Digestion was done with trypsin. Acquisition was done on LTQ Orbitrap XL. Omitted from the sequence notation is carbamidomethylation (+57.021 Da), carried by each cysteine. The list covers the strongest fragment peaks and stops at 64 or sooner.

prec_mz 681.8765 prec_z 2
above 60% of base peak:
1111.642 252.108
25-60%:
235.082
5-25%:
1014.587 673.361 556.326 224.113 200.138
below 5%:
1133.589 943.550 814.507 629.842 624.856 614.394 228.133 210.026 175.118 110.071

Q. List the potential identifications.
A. NHPAETVIVAGVR
Match confidence: 99%
Lower-ranked matches: none close

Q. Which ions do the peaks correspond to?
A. b2+ 252.11, y11+ 1111.64, b2-NH3+ 235.08, precursor-NH3++ 673.36, a2+ 224.11, y11++ 556.33, y10+ 1014.59, imm. H 110.07, y9+ 943.55, y1+ 175.12, y6+ 614.39, y8+ 814.51, y12++ 624.86, internal VAG 228.13

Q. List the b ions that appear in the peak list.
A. b2.

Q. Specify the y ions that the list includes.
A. y1, y6, y8, y9, y10, y11 and y12.